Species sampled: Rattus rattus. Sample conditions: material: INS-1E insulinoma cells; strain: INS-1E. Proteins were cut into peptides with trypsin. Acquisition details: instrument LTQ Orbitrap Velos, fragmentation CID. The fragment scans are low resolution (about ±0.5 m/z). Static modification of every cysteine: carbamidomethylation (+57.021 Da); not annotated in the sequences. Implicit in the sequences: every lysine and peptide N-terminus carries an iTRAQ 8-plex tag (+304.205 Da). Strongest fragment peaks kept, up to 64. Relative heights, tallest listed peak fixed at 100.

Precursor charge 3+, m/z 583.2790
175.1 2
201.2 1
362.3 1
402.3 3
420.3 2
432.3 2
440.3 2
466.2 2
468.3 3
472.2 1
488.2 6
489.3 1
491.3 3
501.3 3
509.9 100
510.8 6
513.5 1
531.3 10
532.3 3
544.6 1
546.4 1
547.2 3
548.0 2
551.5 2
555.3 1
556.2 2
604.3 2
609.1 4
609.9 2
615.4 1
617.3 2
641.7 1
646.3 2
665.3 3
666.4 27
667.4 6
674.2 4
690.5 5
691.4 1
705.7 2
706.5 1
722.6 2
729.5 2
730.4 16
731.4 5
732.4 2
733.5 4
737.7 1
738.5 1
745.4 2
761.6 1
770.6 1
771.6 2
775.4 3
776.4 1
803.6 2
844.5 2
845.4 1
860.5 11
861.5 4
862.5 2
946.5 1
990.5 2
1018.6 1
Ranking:
- YM[+15.9949]DSREDEQVR (prob. 0.99)
Modified residues: oxidation on M2
Chemical formula: C64[13C]7H114N21[15N]O27S
Theoretical neutral mass: 1746.8150 Da
Intensity explained: 50%
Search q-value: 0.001
Source protein: Elongation factor-like GTPase 1 (Efl1, A6JCK4)
Fragment ions: 402.3 = y3; 531.3 = y4; 646.3 = y5; 775.4 = y6; 466.2 = y7²⁺; 509.9 = y8²⁺; 468.3 = b1; 730.4 = b3; 440.3 = a1; 532.3 = y4 isotope; 731.4 = b3 isotope; 776.4 = y6 isotope